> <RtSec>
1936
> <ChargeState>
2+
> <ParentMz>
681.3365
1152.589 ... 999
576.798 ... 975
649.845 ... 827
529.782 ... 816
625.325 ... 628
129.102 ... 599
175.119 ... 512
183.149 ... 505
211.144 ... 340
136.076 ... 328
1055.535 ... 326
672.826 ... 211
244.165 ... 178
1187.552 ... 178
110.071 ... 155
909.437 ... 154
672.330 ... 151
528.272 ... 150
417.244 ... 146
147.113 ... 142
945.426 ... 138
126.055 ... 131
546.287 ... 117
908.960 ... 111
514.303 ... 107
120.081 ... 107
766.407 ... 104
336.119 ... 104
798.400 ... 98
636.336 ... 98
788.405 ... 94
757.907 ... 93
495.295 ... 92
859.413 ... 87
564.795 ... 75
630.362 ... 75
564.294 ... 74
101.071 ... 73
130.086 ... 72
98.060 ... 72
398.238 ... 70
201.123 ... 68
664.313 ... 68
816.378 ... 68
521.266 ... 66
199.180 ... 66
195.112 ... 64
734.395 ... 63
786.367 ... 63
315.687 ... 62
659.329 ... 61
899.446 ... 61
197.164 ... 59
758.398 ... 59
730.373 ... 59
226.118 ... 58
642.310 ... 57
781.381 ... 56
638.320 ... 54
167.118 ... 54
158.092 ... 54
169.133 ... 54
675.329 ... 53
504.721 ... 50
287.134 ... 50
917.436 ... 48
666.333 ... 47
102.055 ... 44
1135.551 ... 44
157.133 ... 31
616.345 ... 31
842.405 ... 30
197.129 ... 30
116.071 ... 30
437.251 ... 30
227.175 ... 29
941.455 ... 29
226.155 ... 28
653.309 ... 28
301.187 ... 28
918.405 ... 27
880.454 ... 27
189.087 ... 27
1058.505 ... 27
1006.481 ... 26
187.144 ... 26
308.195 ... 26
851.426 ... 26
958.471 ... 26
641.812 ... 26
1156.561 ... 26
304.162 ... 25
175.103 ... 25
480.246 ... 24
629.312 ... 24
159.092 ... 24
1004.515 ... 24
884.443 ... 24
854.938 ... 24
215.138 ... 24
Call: STDNRLEELER
Est. probability: 98%
Not ruled out: none close
Formula: C54H92N18O23
Mass error: +0.1 ppm
Matched intensity: 23%
Source protein: Microtubule-actin cross-linking factor 1 (A0A7M7Q4I4)
Position in protein: 404-414
Observed mass: 1360.658 Da
Order not shown by the fragments: S1-T2, N4-L6
Fragment assignments:
immonium E 102.055
y1-NH3 158.092
y1 175.119
b2 189.087
y2-NH3 287.134
y2 304.162
y3 417.244
y8-NH3²⁺ 521.266
y4-H2O 528.272
y8²⁺ 529.782
y4 546.287
y10-NH3²⁺ 629.312
precursor-H2O²⁺ 672.330
precursor-NH3²⁺ 672.826
y5 675.329
b7 816.378
a8 917.436
b8 945.426
b9 1058.505
y9-NH3 1156.561
b10 1187.552
Apparently also in the isolation window: LPPPVEETQQPK, charge 2, m/z 681.87; its peaks: y1 147.113, b2 211.144, y2 244.165, b3 308.195, y6 730.373, y7 859.413, y9 1055.535, y10 1152.589

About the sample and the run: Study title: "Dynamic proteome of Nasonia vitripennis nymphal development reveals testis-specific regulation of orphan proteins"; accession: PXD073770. The origin of the sample is Nasonia vitripennis. Digested with trypsin. Measured on Q Exactive HF.